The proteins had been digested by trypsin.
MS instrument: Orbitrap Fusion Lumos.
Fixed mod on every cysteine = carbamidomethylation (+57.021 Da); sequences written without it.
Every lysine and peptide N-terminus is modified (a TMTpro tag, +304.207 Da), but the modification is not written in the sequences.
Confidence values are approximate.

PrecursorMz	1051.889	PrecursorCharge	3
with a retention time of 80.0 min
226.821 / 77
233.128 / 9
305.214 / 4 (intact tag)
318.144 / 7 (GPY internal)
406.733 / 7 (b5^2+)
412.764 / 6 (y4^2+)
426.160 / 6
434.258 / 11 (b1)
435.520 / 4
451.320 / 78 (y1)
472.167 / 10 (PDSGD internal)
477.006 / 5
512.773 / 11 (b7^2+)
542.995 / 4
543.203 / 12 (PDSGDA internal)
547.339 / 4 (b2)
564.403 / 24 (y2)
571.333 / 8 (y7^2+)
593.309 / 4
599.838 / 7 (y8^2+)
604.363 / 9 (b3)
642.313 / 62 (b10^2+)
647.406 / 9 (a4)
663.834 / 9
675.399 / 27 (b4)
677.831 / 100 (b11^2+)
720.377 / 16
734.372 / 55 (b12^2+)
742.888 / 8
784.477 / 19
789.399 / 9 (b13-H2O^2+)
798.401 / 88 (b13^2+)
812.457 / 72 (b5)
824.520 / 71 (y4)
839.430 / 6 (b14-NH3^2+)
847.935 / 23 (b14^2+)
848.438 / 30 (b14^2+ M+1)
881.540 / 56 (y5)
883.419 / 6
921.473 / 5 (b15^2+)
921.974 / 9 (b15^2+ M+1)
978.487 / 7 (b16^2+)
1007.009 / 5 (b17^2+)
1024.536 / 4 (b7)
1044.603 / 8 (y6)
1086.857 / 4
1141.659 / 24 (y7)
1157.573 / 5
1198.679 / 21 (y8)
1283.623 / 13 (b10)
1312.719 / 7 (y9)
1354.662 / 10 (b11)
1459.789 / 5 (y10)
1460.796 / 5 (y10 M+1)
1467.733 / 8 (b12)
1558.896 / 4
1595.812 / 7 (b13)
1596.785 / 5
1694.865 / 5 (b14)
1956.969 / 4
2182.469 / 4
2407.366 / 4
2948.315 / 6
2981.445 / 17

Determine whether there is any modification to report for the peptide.
Nope.

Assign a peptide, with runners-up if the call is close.
1. ELGAHPDSGDAIQVFNGPYGPYIK - 0.99

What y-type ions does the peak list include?
y1, y2, y4, y5, y6, y7, y8, y9 and y10.